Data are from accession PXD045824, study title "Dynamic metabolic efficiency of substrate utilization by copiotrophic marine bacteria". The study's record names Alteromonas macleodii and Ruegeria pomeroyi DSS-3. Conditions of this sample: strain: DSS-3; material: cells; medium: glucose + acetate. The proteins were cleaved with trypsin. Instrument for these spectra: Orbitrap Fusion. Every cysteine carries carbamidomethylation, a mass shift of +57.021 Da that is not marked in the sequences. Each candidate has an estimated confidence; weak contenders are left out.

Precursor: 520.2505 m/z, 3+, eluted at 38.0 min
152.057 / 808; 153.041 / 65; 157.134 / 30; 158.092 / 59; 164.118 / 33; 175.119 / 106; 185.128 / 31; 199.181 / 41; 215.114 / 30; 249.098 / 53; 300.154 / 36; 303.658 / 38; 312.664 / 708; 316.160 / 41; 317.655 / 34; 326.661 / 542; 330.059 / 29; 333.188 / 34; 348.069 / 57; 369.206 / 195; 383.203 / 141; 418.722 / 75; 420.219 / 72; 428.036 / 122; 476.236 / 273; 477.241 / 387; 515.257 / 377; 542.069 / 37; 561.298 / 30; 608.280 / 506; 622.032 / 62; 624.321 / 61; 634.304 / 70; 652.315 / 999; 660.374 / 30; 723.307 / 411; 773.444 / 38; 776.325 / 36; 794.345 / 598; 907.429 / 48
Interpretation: VSRGDHIADMGSTGR 0.99
PTMs: none
Calculated monoisotopic mass: 1557.7318 Da
Explained intensity: 68%
Bonds covered: 9 of 14
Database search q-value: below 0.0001
Protein match: Peptidase, M23/M37 family (SPO2230, Q5LR99)
Neutral mass: 1557.730 Da
Stretches of unproven order: V1-D5, T13-G14
Assignments: 157.134 int. IA-CO | 158.092 y1-NH3 | 175.119 y1 | 185.128 int. IA | 215.114 y2-NH3 | 300.154 int. IAD | 316.160 y3-NH3 | 317.655 b6-H2O^2 | 326.661 b6^2 | 333.188 y3 | 383.203 b7^2 | 418.722 b8^2 | 420.219 y4 | 476.236 b9^2 | 477.241 y5 | 515.257 b5 | 608.280 y6 | 624.321 a6 | 634.304 b6-H2O | 652.315 b6 | 723.307 y7 | 794.345 y8 | 907.429 y9